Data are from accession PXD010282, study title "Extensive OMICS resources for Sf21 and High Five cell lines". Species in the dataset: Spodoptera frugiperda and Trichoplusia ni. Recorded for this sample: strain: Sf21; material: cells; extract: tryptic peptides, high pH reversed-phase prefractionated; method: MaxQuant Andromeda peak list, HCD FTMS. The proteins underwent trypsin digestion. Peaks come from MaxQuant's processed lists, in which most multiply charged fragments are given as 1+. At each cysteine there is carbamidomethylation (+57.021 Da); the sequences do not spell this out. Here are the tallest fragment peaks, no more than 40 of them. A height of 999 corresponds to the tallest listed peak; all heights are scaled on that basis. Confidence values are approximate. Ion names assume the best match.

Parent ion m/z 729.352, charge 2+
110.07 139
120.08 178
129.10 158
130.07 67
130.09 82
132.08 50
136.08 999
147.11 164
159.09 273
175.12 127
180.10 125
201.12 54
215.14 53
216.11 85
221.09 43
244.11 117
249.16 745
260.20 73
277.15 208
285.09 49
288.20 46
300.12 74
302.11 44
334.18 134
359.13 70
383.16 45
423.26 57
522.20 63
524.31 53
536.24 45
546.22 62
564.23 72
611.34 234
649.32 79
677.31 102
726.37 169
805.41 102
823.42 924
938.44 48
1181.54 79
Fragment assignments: 147.11 [y1 +K], 260.20 [y2 +I], 423.26 [y3 +Y], 524.31 [y4 +T], 611.34 [y5 +S], 726.37 [y6 +N[Deamidated]], 823.42 [y7 +P], 938.44 [y8 +D], 1181.54 [y10 +GW], 277.15 [b2 +LY], 334.18 [b3 +G], 129.10 [y1-18], 130.09 [y1-17], 805.41 [y7-18], 249.16 [a2], 216.11 [int. GW-28], 221.09 [int. YG], 244.11 [int. GW], 300.12 [int. PN[Deamidated]S], 302.11 [int. WD], 359.13 [int. GWD], 522.20 [int. YGWD], 564.23 [int. PN[Deamidated]STY], 677.31 [int. PN[Deamidated]STYI], 136.08 [imm(Y)], 159.09 [imm(W)]
Shortlist:
1. LYGWDPN[Deamidated]STYIK | firm, 99%
Modifications: deamidation on N7
Molecular formula: C69H96N14O21
Theoretical neutral mass: 1456.6874 Da
Bond coverage: 10 of 11
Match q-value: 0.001
Neutral mass: 1456.689 Da
Stretches of unproven order: L1-Y2